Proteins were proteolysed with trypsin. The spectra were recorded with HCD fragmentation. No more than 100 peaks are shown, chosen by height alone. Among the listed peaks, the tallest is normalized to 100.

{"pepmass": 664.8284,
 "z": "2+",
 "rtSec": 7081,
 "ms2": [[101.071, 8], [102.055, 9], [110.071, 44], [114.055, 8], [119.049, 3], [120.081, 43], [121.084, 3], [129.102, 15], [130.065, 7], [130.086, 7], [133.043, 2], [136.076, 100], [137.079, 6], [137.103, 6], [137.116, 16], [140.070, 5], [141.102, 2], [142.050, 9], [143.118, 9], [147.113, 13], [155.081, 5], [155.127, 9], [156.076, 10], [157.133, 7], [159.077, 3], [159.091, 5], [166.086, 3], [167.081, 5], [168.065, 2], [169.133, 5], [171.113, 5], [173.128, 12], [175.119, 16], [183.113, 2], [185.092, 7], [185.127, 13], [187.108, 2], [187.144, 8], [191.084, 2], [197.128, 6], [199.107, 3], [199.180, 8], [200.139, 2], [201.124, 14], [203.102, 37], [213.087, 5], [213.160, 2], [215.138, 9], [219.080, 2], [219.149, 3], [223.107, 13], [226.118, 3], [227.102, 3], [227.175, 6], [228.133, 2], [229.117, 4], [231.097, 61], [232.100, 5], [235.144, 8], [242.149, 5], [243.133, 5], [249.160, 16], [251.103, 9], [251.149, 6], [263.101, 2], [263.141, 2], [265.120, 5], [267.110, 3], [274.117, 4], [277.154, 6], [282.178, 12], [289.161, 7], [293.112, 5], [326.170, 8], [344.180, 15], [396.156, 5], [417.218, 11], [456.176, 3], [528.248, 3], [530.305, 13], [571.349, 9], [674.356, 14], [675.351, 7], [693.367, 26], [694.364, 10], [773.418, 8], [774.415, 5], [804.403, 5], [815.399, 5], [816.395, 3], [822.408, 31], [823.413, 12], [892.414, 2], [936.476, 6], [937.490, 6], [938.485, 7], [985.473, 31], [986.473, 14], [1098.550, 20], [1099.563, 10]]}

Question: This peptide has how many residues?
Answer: The peptide has 10 residues.

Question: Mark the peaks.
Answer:
101.071: imm. Q
102.055: imm. E
136.076: imm. Y
137.079: imm. Y iso1
175.119: y1
203.102: a2
213.087: b2-H2O
215.138: int. Q[Deamidated]L-CO
231.097: b2
232.100: b2 iso1
242.149: int. LQ
243.133: int. Q[Deamidated]L
249.160: int. LY-CO
265.120: int. YE-CO
277.154: int. LY
289.161: y2
293.112: int. YE
326.170: b3-H2O
344.180: b3
417.218: y3
456.176: int. YEY
530.305: y4
693.367: y5
804.403: y6-H2O
822.408: y6
823.413: y6 iso1
985.473: y7
986.473: y7 iso1
1098.550: y8

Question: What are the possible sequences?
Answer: TQ[Deamidated]LYEYLQNR, probability 99%